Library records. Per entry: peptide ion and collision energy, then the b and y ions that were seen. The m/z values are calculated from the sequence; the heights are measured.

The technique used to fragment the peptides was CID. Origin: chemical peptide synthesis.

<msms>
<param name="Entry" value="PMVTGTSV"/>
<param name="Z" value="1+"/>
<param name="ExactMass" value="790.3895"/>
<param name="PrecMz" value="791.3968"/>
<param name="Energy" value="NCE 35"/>
<masses>229.101 306.166 328.169 429.217 464.235 486.238 563.304 587.286 674.318 694.344</masses>
<heights>1200 400 3601 5200 8999 3401 5601 10000 9600 400</heights>
<annotation>"b2" "y3" "b3" "b4" "y5" "b5" "y6" "b6" "b7" "y7"</annotation>
</msms>

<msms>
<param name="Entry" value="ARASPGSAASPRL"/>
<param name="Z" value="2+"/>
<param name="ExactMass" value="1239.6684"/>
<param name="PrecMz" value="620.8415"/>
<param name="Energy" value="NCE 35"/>
<masses>228.146 385.256 386.215 428.238 472.288 543.325 555.294 585.323 698.358 758.416 769.395 855.468 856.427 942.500 1013.537</masses>
<heights>833 1666 1666 1666 1666 1666 9165 833 833 833 3333 8335 10000 2500 6665</heights>
<annotation>"b2" "y3" "b4" "y9^2" "y4" "y5" "b12^2" "y12^2" "b8" "y8" "b9" "y9" "b10" "y10" "y11"</annotation>
</msms>

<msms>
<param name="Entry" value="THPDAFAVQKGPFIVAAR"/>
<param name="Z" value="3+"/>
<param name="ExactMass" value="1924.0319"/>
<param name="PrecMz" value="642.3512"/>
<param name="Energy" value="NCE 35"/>
<masses>239.114 416.262 548.283 576.793 625.320 737.930 740.336 755.396 773.467 830.488 839.405 843.970 958.583 967.463</masses>
<heights>1200 200 300 200 300 300 200 200 300 500 100 10000 100 100</heights>
<annotation>"b2" "y4" "b10^2" "b11^2" "b12^2" "y14^2" "b7" "b14^2" "y7" "y8" "b8" "y16^2" "y9" "b9"</annotation>
</msms>

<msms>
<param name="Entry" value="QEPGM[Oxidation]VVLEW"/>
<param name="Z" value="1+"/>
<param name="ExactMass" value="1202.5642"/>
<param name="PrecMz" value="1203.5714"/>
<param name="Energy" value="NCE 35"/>
<masses>559.218 645.361 658.286 757.355 870.439 946.470 999.482</masses>
<heights>200 100 500 900 1500 10000 4700</heights>
<annotation>"b5" "y5" "b6" "b7" "b8" "y8" "b9"</annotation>
</msms>

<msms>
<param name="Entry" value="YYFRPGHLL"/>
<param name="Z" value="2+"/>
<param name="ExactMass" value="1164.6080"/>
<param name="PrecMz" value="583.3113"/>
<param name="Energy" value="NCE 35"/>
<masses>245.186 327.134 346.714 382.245 420.248 461.222 474.202 501.780 517.764 536.319 630.303 692.420 784.378 839.489 921.437 1002.552</masses>
<heights>600 900 400 200 700 4199 200 600 10000 2000 2400 800 300 3899 2300 300</heights>
<annotation>"y2" "b2" "y6^2" "y3" "y7^2" "b7^2" "b3" "y8^2" "b8^2" "y5" "b4" "y6" "b6" "y7" "b7" "y8"</annotation>
</msms>

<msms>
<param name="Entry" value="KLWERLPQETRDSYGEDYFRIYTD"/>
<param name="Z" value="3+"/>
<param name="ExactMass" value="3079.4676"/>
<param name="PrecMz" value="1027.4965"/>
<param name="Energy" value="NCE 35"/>
<masses>557.308 590.827 667.341 713.409 719.402 721.317 764.833 776.915 814.409 820.431 822.347 826.493 900.397 901.963 923.546 930.474 950.921 977.473 994.995 1015.442 1051.605 1052.508 1092.500 1127.998 1134.040 1180.647 1184.540 1207.574 1221.542 1262.591 1278.564 1281.695 1420.151 1441.627 1474.222 1528.659 1643.686</masses>
<heights>200 100 300 500 1100 100 200 5098 300 300 200 700 500 200 300 200 7100 9102 2800 200 300 10000 1000 1700 500 4099 800 500 300 500 1300 200 200 400 100 1801 500</heights>
<annotation>"b4" "b9^2" "y5" "b5" "b11^2" "y11^2" "y12^2" "b12^2" "y6" "b13^2" "y13^2" "b6" "y14^2" "b14^2" "b7" "b15^2" "y15^2" "y7" "b16^2" "y16^2" "b8" "b17^2" "y8" "y18^2" "b18^2" "b9" "y19^2" "b19^2" "y9" "y20^2" "y10" "b10" "y22^2" "y11" "b23^2" "y12" "y13"</annotation>
</msms>

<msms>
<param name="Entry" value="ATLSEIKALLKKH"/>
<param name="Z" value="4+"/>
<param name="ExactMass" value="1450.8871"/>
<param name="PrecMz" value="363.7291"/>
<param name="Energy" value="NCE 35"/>
<masses>156.077 173.092 317.555 389.580 427.275 432.947 475.829 540.350 583.866 584.869</masses>
<heights>200 500 1200 600 10000 100 100 300 800 100</heights>
<annotation>"y1" "b2" "y8^3" "y10^3" "y11^3" "b12^3" "y8^2" "y9^2" "y10^2" "b11^2"</annotation>
</msms>

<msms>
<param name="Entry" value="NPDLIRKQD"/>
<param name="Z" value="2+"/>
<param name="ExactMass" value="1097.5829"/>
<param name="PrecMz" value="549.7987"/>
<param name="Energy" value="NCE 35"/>
<masses>212.103 262.103 273.653 327.130 330.195 355.203 386.737 390.198 419.251 440.214 444.251 483.280 492.777 659.383 709.399 772.468 837.494 887.495 984.547</masses>
<heights>500 400 400 600 100 100 1400 500 600 1500 4500 3101 10000 2600 800 3301 2000 1200 100</heights>
<annotation>"b2" "y2" "y4^2" "b3" "y5^2" "b6^2" "y6^2" "y3" "b7^2" "b4" "y7^2" "b8^2" "y8^2" "y5" "b6" "y6" "b7" "y7" "y8"</annotation>
</msms>

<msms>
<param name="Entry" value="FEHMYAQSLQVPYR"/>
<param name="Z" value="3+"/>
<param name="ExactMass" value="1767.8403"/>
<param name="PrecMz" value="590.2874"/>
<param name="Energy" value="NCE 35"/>
<masses>175.119 218.121 267.655 277.118 331.685 338.182 388.227 414.177 431.743 435.235 454.192 495.772 497.708 531.291 534.303 545.218 554.250 612.822 618.279 662.362 667.814 678.342 708.281 716.340 746.872 775.446 779.318 862.478 907.377 994.409 1107.493 1235.551</masses>
<heights>200 300 300 200 800 300 900 200 400 7900 2300 400 1200 1000 5601 5601 7500 300 4900 10000 6401 100 400 300 100 900 500 1300 1400 700 400 100</heights>
<annotation>"y1" "y3^2" "y4^2" "b2" "y5^2" "y2" "y6^2" "b3" "y7^2" "y3" "b7^2" "y8^2" "b8^2" "y9^2" "y4" "b4" "b9^2" "y10^2" "b10^2" "y5" "b11^2" "y11^2" "b5" "b12^2" "y12^2" "y6" "b6" "y7" "b7" "b8" "b9" "b10"</annotation>
</msms>

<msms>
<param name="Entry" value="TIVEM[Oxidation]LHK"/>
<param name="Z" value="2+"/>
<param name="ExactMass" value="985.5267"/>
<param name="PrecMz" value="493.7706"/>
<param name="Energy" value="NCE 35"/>
<masses>147.113 215.139 284.172 314.207 386.705 397.256 420.718 443.250 544.291 590.285 673.334 703.370 772.402 840.428</masses>
<heights>300 2700 400 600 4399 400 500 1400 900 200 2700 300 10000 1200</heights>
<annotation>"y1" "b2" "y2" "b3" "y6^2" "y3" "b7^2" "b4" "y4" "b5" "y5" "b6" "y6" "b7"</annotation>
</msms>

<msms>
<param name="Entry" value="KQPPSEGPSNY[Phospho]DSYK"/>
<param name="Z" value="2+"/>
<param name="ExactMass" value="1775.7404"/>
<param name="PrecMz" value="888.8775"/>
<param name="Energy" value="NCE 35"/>
<masses>397.208 411.211 512.235 667.341 712.274 724.362 760.801 815.825 824.830 869.308 956.340 1053.392 1110.414 1326.489 1380.547 1423.541 1467.579 1520.594 1630.642</masses>
<heights>400 100 100 400 500 100 10000 1000 600 100 100 500 1300 400 500 400 100 3401 100</heights>
<annotation>"y3" "b8^2" "y4" "b6" "y12^2" "b7" "y13^2" "b14^2" "y14^2" "y6" "y7" "y8" "y9" "y11" "b12" "y12" "b13" "y13" "b14"</annotation>
</msms>